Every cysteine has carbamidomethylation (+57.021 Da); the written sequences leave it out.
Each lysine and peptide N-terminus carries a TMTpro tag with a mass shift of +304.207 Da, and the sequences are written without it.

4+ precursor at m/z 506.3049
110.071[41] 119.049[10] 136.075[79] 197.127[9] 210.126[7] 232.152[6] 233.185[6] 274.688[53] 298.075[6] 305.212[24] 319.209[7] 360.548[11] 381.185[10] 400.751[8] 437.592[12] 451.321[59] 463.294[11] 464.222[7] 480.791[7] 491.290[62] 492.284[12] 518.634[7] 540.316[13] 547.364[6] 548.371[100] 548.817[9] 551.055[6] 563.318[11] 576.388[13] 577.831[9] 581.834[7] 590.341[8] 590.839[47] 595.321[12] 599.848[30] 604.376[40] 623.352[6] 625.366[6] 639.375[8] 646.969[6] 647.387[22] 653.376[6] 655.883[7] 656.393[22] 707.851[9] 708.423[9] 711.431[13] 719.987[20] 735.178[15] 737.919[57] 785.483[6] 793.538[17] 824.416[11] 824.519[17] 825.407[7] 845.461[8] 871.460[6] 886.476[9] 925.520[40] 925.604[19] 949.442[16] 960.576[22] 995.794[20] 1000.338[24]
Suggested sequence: WILTAAHTIYPK
Conf.: low
Other possibilities: WILTAAHTLYPK, low
Precursor neutral mass: 2021.190 Da
Peak assignments for the first candidate:
548.37 y(2)+
136.08 immonium Y
491.29 b(1)+
451.32 y(1)+
737.92 b(10)++
274.69 y(2)++
590.84 b(8)-H2O++
110.07 immonium H
604.38 b(2)+
599.85 b(8)++
305.21 intact tag
647.39 b(9)-H2O++
960.58 b(6)+
656.39 b(9)++
824.52 y(4)+
540.32 b(7)-H2O++
576.39 a(2)+
711.43 y(3)+
463.29 y(5)++
381.19 internal-TAAH
653.38 y(9)++

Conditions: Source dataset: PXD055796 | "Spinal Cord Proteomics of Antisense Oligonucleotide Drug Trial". The sample derives from Homo sapiens. Sample details: run type: fraction series; material: spinal cord tissue; extract: high-pH reversed-phase peptide fraction; fraction: 57. Protease: trypsin. The fragmentation method was HCD, and the measurements were made on Orbitrap Astral.